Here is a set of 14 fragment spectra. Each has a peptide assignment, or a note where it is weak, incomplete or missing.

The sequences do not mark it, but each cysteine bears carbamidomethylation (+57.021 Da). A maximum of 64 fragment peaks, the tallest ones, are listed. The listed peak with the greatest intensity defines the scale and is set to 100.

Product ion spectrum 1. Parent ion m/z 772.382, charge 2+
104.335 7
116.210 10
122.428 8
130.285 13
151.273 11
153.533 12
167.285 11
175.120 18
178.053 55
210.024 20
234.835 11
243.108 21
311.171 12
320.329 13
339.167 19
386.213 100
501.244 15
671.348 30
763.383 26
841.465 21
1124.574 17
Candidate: QNLAEM[Oxidation]GLAVDPNR
How sure: 90%
Fragment assignments: {"y1": 175.120, "y3": 386.213, "y4": 501.244, "y6": 671.348, "y8": 841.465, "b2": 243.108, "y11-CH4SO": 1124.574, "b3-NH3": 339.167, "precursor-H2O 2+": 763.383}

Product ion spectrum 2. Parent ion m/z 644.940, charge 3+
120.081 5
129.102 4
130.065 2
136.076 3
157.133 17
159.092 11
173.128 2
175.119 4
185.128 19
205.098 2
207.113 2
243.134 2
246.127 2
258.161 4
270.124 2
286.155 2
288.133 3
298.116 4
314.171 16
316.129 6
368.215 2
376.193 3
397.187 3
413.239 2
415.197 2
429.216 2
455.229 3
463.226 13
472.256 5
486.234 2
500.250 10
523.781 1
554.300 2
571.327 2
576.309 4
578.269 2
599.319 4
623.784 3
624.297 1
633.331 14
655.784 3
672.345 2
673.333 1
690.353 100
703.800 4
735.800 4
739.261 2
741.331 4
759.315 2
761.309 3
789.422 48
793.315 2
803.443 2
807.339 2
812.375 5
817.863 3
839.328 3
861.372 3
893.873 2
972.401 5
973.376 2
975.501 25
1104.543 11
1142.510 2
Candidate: GVVCIDEFDKM[Oxidation]SDMDR
How sure: 40%
Alternative assignments: GVVCIDEFDKMSDM[Oxidation]DR (25%); FSLDCPSCDM[Oxidation]MELRR (10%); other (25%)
Fragment assignments (best match): {"y1": 175.119, "y12 2+": 759.315, "y13 2+": 839.328, "b11 2+": 655.784, "a2": 129.102, "immonium F": 120.081}

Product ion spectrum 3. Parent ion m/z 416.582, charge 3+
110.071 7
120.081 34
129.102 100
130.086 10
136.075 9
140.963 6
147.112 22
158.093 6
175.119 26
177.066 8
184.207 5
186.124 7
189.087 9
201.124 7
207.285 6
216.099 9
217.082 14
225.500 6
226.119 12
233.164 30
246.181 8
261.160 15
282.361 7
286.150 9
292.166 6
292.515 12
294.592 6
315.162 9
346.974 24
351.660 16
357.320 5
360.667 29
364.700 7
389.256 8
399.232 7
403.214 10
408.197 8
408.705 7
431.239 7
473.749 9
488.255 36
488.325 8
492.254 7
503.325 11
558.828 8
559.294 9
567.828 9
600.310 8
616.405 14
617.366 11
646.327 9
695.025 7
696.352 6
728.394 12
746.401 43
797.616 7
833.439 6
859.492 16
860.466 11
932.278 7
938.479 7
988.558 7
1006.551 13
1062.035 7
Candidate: LKFLEENKVK
How sure: 99%
Fragment assignments: {"y1": 147.112, "y2": 246.181, "y4": 488.325, "y5": 617.366, "y6": 746.401, "y7": 859.492, "y8": 1006.551, "y9 2+": 567.828, "b3": 389.256, "y1-H2O": 129.102, "y1-NH3": 130.086, "y6-H2O": 728.394, "y6-H2O 2+": 364.700, "y8-H2O": 988.558, "y9-H2O 2+": 558.828, "b3-H2O 2+": 186.124, "immonium F": 120.081}

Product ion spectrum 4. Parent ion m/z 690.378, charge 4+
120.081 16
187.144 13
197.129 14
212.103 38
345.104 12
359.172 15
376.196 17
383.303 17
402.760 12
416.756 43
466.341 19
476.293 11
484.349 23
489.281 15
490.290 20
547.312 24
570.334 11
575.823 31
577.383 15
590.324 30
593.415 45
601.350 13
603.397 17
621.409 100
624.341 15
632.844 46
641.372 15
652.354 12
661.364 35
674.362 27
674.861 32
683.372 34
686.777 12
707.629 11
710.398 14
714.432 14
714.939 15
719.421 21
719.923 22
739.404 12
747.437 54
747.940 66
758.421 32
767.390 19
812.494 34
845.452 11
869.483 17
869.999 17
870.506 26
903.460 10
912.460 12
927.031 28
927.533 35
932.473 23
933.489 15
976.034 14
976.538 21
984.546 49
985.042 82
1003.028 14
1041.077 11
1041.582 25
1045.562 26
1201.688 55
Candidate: VKEQLEAAKPEPVIEEVDLANLAPR
How sure: 60%
Alternative assignments: other (40%)
Fragment assignments: {"y5": 570.334, "y6": 641.372, "b8": 869.483, "b13 2+": 710.398, "b18 2+": 1003.028, "y6-NH3": 624.341, "y12-H2O 2+": 661.364, "b9-H2O 2+": 490.290, "b12-NH3 2+": 652.354, "b14-NH3 2+": 758.421}

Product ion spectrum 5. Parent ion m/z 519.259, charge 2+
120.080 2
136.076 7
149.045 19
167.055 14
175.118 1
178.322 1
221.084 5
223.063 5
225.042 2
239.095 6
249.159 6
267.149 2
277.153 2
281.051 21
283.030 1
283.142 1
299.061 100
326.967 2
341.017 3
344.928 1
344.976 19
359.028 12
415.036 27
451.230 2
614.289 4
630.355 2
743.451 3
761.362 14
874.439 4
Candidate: YLFYFER
How sure: 90%
Fragment assignments: {"y1": 175.118, "y3": 451.230, "y4": 614.289, "y5": 761.362, "y6": 874.439, "b2": 277.153, "a2": 249.159, "immonium F": 120.080, "immonium Y": 136.076}

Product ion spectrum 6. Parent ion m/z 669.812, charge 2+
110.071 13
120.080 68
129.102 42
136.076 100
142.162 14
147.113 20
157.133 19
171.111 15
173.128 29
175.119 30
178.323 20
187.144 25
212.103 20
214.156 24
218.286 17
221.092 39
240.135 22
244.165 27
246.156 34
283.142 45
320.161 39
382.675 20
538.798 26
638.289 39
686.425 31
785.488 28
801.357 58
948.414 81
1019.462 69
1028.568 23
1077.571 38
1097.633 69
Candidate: YGVAFYNYDAR
How sure: 90%
Fragment assignments: {"y1": 175.119, "y2": 246.156, "y5": 638.289, "y6": 801.357, "y7": 948.414, "y8": 1019.462, "b2": 221.092, "b3": 320.161, "VA internal": 171.111, "immonium F": 120.080, "immonium Y": 136.076}

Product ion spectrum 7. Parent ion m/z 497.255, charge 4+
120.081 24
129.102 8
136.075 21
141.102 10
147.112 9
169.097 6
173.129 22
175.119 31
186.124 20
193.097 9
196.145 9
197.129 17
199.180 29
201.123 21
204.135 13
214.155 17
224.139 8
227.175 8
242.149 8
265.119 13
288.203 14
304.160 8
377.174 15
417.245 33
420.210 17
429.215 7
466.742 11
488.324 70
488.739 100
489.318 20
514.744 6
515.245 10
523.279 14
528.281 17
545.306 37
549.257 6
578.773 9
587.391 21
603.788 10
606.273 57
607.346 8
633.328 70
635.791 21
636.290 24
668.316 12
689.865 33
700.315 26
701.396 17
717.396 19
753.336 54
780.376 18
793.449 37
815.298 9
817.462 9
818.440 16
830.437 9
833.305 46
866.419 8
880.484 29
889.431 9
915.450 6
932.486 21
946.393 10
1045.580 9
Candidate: CRGKEHM[Oxidation]IQNEVSILR
How sure: 90%
Fragment assignments: {"y1": 175.119, "y2": 288.203, "y4": 488.324, "y5": 587.391, "b8 2+": 514.744, "b9 2+": 578.773, "b10 2+": 635.791, "b11 2+": 700.315, "b10 2+ isotope": 636.290}

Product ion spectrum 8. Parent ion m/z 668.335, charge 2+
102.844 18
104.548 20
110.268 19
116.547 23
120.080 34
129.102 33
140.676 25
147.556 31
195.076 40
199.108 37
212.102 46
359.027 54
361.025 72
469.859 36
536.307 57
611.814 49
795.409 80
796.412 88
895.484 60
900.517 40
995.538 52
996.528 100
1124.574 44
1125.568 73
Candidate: NPETVMQFLEK
How sure: 90%
Fragment assignments: {"y4": 536.307, "y6": 795.409, "y8": 995.538, "y9": 1124.574, "b2": 212.102, "y1-H2O": 129.102, "b2-NH3": 195.076, "immonium F": 120.080}

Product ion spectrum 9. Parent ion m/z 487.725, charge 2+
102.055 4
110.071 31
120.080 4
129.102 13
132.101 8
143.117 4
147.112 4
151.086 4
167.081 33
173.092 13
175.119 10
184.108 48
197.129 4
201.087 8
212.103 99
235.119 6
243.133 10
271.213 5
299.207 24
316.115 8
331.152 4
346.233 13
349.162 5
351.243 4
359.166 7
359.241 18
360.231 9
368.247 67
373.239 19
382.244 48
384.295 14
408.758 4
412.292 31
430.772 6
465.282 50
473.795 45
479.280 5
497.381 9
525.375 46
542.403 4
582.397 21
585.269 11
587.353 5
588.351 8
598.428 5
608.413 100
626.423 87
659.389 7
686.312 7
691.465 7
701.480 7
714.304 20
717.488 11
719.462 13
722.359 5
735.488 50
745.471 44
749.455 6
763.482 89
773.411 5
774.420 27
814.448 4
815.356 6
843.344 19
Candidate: SRDPEEEL
How sure: 90%
Fragment assignments: {"y1": 132.101, "b3": 359.166, "b6": 714.304, "b7": 843.344, "y2-H2O": 243.133, "a6": 686.312, "a7": 815.356, "immonium E": 102.055}

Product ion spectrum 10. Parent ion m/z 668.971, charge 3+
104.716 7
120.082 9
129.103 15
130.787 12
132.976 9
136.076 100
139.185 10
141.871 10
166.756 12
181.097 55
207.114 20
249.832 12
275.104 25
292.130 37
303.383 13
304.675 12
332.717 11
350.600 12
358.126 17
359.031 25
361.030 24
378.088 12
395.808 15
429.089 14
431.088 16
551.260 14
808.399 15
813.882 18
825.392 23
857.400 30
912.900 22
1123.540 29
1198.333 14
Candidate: YQSFNNQSDLEKEM[Oxidation]QK
How sure: 90%
Fragment assignments: {"y4": 551.260, "y6": 808.399, "y9": 1123.540, "y13 2+": 813.882, "y14 2+": 857.400, "b2": 292.130, "y1-H2O": 129.103, "y15-NH3 2+": 912.900, "b2-NH3": 275.104, "immonium F": 120.082, "immonium Y": 136.076}

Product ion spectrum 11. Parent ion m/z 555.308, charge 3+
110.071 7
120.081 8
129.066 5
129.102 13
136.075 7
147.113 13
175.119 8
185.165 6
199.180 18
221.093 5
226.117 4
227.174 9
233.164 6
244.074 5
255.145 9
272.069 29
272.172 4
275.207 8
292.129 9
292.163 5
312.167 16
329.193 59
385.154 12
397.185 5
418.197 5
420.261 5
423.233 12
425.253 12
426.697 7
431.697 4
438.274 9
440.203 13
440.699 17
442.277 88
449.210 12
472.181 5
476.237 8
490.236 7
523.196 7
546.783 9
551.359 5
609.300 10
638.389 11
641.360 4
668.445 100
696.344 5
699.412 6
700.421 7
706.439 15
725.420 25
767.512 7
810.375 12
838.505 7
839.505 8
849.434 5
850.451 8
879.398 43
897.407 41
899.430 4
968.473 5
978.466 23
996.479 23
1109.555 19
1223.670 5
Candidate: TALHGESNSVLIIGPR
How sure: 99%
Fragment assignments: {"y1": 175.119, "y2": 272.172, "y3": 329.193, "y4": 442.277, "y6": 668.445, "y7": 767.512, "b4": 423.233, "b6": 609.300, "b8": 810.375, "b9": 897.407, "b9 2+": 449.210, "b10": 996.479, "b11": 1109.555, "y2-NH3": 255.145, "y3-NH3": 312.167, "y4-NH3": 425.253, "y12-H2O": 1223.670, "b9-H2O": 879.398, "b9-H2O 2+": 440.203, "b9-NH3 2+": 440.699, "b10-H2O": 978.466, "LI-CO internal": 199.180, "LI internal": 227.174, "immonium H": 110.071}

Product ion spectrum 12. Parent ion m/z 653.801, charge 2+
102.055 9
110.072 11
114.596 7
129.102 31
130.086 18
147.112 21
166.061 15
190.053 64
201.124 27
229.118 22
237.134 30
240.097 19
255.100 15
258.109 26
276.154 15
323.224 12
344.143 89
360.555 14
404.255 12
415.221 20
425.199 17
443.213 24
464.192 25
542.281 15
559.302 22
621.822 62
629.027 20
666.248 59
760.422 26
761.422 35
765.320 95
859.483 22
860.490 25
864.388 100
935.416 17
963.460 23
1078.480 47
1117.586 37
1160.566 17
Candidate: VEDVVVSDECR
How sure: 99%
Fragment assignments: {"y3": 464.192, "y5": 666.248, "y6": 765.320, "y7": 864.388, "y8": 963.460, "y9": 1078.480, "b2": 229.118, "b3": 344.143, "b4": 443.213, "b5": 542.281, "b4-H2O": 425.199, "a2": 201.124, "a4": 415.221, "immonium E": 102.055}

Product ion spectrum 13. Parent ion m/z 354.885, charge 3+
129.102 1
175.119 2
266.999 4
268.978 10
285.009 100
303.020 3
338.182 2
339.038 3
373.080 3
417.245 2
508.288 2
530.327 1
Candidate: KHIGPLLER
How sure: 90%
Fragment assignments: {"y1": 175.119, "y3": 417.245, "y4": 530.327}

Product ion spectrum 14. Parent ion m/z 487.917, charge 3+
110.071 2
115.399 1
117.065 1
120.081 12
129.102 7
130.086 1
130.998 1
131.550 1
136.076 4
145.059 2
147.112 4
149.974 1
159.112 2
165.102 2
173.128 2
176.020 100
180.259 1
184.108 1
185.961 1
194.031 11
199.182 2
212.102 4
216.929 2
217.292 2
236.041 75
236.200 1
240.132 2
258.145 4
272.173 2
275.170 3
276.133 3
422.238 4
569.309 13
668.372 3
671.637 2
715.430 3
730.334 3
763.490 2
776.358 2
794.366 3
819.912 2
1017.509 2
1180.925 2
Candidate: GSATKDFSVFFQK
How sure: 99%
Fragment assignments: {"y1": 147.112, "y2": 275.170, "y3": 422.238, "y4": 569.309, "y5": 668.372, "y8": 1017.509, "b2": 145.059, "b8": 794.366, "y1-H2O": 129.102, "y1-NH3": 130.086, "y2-NH3": 258.145, "b8-H2O": 776.358, "a2": 117.065, "immonium F": 120.081}

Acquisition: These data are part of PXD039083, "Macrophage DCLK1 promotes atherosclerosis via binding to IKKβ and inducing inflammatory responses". The sample analysed here came from Homo sapiens. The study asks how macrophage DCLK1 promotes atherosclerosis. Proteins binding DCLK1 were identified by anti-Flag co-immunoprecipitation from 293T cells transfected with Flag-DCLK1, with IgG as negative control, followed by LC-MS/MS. The sample: strain: HEK293T; material: cell lysate immunoprecipitate; genotype: Flag-DCLK1 overexpression; extract: co-immunoprecipitation. enzyme=trypsin. The instrument in this experiment was Q Exactive Plus; ions were fragmented by HCD.